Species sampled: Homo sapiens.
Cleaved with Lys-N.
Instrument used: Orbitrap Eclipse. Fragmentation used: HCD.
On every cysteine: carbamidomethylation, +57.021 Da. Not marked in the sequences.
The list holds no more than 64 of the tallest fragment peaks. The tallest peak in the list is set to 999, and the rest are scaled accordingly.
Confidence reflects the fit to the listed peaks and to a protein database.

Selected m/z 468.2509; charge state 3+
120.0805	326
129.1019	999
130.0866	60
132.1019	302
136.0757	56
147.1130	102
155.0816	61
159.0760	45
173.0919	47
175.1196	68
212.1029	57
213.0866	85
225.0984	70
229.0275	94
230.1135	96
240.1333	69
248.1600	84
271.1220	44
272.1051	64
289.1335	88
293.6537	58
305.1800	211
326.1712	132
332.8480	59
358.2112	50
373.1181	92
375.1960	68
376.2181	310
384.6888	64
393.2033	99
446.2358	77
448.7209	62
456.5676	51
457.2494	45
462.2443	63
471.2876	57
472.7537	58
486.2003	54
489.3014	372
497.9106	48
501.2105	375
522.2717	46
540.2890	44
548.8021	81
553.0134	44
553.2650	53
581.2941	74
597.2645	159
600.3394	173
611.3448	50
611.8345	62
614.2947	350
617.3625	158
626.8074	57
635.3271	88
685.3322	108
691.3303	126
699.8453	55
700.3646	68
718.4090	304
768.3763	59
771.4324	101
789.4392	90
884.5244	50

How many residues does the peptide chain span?
Number of residues: 13.

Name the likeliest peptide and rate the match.
KCPDIATQLAGTK, probability 0.99

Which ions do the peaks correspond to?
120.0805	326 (unknown)
129.1019	999 (y1-H2O)
130.0866	60 (y1-NH3)
132.1019	302 (unknown)
136.0757	56 (unknown)
147.1130	102 (y1)
155.0816	61 (internal AT-H2O)
159.0760	45 (internal GT)
173.0919	47 (internal AT)
175.1196	68 (unknown)
212.1029	57 (internal TQ-H2O)
213.0866	85 (internal PD)
225.0984	70 (unknown)
229.0275	94 (unknown)
230.1135	96 (internal TQ)
240.1333	69 (unknown)
248.1600	84 (y2)
271.1220	44 (b2-H2O)
272.1051	64 (b2-NH3)
289.1335	88 (b2)
293.6537	58 (unknown)
305.1800	211 (y3)
326.1712	132 (internal PDI)
332.8480	59 (unknown)
358.2112	50 (y4-H2O)
373.1181	92 (internal CPD)
375.1960	68 (unknown)
376.2181	310 (y4)
384.6888	64 (b7-H2O++)
393.2033	99 (unknown)
446.2358	77 (unknown)
448.7209	62 (b8-H2O++)
456.5676	51 (unknown)
457.2494	45 (unknown)
462.2443	63 (precursor-H2O+++)
471.2876	57 (y5-H2O)
472.7537	58 (unknown)
486.2003	54 (internal CPDI)
489.3014	372 (y5)
497.9106	48 (unknown)
501.2105	375 (b4)
522.2717	46 (unknown)
540.2890	44 (unknown)
548.8021	81 (y11-H2O++)
553.0134	44 (unknown)
553.2650	53 (unknown)
581.2941	74 (unknown)
597.2645	159 (b5-NH3)
600.3394	173 (y6-NH3)
611.3448	50 (unknown)
611.8345	62 (unknown)
614.2947	350 (b5)
617.3625	158 (y6)
626.8074	57 (unknown)
635.3271	88 (unknown)
685.3322	108 (b6)
691.3303	126 (unknown)
699.8453	55 (unknown)
700.3646	68 (unknown)
718.4090	304 (y7)
768.3763	59 (b7-H2O)
771.4324	101 (y8-H2O)
789.4392	90 (y8)
884.5244	50 (y9-H2O)